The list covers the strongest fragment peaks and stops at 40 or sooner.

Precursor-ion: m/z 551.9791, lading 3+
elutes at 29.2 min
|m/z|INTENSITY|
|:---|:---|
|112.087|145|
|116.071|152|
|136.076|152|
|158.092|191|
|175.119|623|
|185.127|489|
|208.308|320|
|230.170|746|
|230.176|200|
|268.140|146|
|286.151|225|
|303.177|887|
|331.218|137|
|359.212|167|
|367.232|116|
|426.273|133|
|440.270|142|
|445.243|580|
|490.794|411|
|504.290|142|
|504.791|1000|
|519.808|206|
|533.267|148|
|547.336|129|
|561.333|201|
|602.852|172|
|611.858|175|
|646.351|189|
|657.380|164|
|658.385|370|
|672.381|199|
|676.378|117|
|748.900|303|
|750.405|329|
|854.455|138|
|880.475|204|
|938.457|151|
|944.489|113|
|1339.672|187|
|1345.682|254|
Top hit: [+229.1629]-EK[+229.1629]YEITEQR (prob. 0.99)
Explained intensity: 51%; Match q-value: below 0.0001; Protein's organism: Homo sapiens; Order not fixed by the main ion series: none
Assigned peaks: 175.119 -> y1, 303.177 -> y2, 533.267 -> y4, 646.351 -> y5, 938.457 -> y7, 359.212 -> b1, 440.270 -> b3²⁺, 504.791 -> b4²⁺, 561.333 -> b5²⁺, 611.858 -> b6²⁺, 676.378 -> b7²⁺, 158.092 -> y1-NH3, 286.151 -> y2-NH3, 602.852 -> b6-H2O²⁺, 331.218 -> a1, 112.087 -> imm R-NH3, 136.076 -> imm Y, 230.170 -> tag ion

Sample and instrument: The origin of the sample is Homo sapiens. Recorded for this sample: run type: fraction series; material: cells; fraction: 2. The digestion used trypsin. Mass spectrometer: Q Exactive HF. Fragmentation method: HCD.